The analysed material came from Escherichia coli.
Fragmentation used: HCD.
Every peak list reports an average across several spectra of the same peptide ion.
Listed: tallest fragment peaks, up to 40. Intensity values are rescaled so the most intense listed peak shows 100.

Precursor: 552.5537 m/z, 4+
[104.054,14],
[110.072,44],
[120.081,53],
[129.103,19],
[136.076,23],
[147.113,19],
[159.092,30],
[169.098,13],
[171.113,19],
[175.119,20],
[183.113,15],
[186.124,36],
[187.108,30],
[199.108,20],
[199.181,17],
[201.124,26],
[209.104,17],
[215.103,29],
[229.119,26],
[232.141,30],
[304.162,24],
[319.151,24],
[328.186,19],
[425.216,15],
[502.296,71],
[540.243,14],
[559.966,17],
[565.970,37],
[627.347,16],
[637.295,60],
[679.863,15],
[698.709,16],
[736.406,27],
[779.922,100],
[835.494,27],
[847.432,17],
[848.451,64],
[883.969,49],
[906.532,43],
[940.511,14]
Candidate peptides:
* IDVLAHSLNQLRPELFEGR (very high)
Mods: none; Formula: C98H159N29O29; Matched intensity: 55%; Backbone bonds with an ion: 11 of 18; From protein: HTH-type transcriptional regulator MlrA (mlrA, P33358); Location: 192-210; Taxon: Escherichia coli; Order taken from the database: N9-R12, P13-E17
Peak annotations:
Imm-H	110.072
Imm-F	120.081
y1	175.119
int. DV-CO	187.108
a2	201.124
int. AH	209.104
int. DV	215.103
b2	229.119
y2	232.141
b3	328.186
y14 3+	565.970
y16 3+	627.347
y11 2+	679.863
y18 3+	698.709
b7	736.406
y13 2+	779.922
y7	847.432
y14 2+	848.451
y15 2+	883.969
y16 2+	940.511